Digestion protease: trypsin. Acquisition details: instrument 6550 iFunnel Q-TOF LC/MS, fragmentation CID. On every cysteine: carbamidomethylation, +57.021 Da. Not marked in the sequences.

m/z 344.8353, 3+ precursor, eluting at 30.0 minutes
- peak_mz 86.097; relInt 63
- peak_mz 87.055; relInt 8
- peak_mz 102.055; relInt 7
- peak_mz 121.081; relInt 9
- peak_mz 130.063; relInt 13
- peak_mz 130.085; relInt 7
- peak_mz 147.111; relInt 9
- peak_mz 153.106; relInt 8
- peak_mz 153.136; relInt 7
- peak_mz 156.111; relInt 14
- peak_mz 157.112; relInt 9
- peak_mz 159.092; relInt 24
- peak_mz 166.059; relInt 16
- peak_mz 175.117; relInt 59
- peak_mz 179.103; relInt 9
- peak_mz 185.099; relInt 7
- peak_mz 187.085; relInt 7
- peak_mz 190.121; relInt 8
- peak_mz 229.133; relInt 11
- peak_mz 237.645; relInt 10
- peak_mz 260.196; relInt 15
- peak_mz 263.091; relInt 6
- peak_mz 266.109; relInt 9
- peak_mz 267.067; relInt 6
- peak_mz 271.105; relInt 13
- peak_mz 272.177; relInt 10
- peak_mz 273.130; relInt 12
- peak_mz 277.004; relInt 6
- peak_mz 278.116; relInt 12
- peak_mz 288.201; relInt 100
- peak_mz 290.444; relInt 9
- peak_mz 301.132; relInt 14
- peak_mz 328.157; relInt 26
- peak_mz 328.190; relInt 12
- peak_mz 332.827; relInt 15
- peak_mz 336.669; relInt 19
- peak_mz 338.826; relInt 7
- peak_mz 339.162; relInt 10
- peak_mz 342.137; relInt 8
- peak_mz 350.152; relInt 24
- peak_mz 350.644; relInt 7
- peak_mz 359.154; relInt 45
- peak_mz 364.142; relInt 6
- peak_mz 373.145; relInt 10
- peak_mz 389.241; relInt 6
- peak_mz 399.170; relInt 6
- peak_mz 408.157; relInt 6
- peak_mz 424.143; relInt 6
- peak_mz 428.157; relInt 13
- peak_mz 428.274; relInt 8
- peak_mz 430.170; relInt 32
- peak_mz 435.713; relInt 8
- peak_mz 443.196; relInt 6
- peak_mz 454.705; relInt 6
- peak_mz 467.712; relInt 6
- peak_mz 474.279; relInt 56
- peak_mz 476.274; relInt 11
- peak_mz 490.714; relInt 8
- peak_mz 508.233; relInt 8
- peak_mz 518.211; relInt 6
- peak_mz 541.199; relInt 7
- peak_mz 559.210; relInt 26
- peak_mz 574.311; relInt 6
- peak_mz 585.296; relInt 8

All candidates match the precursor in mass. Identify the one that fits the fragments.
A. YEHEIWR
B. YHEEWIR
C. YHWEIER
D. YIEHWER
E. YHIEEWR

B, sequence YHEEWIR. Ion matches (b and y): 5 for A, 7 for B, 2 for C, 1 for D and 2 for E.

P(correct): 0.95
Assignments:
175.117: y1 +R
288.201: y2 +I
474.279: y3 +W
237.645: y3++
430.170: b3 +YHE
559.210: b4 +E
373.145: b5++ +W
229.133: y3-NH3++
541.199: b4-H2O
271.105: b4-H2O++
364.142: b5-H2O++
273.130: a2
338.826: p-H2O+++
86.097: immonium L/I
102.055: immonium E
159.092: immonium W